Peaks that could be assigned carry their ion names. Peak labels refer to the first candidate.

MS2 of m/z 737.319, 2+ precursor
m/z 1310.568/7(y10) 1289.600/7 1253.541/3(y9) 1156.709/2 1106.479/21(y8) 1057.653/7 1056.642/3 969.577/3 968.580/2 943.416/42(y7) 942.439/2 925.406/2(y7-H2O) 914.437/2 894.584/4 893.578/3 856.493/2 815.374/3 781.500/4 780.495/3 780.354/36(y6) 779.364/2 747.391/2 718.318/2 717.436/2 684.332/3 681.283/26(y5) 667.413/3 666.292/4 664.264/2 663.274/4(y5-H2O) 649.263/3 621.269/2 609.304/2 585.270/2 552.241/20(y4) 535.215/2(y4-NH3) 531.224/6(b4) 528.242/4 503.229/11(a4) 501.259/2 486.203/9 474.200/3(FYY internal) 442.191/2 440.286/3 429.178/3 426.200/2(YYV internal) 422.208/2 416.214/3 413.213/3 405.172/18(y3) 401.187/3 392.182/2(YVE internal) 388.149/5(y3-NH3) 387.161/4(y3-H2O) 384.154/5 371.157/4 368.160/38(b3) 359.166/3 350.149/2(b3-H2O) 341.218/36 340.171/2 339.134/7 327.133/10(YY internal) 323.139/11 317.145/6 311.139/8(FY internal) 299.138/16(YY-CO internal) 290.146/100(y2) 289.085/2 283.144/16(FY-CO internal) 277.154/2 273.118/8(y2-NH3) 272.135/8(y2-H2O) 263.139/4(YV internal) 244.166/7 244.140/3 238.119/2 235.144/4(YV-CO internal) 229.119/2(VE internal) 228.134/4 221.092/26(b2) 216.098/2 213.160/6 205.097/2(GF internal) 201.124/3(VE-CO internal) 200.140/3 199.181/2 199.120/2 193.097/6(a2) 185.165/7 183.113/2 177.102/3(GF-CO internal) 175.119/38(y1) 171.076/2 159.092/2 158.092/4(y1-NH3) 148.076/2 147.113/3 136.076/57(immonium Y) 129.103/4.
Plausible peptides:
1) YGFYYVEFN(deam)DR: confident, 99%
Modified residues: deamidation on N9; Elemental formula: C71H88N14O21; Calculated mass: 1472.6248 Da; Share of listed intensity explained: 71%; Cleavages seen: 10 of 10; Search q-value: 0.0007; Neutral mass: 1472.623 Da; Order taken from the database: none

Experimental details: Taxon: Homo sapiens. Sample details: material: lens fiber cells; extract: urea-insoluble fraction. Proteolytic enzyme: trypsin. Spectra were acquired by HCD fragmentation; the instrument was Q Exactive.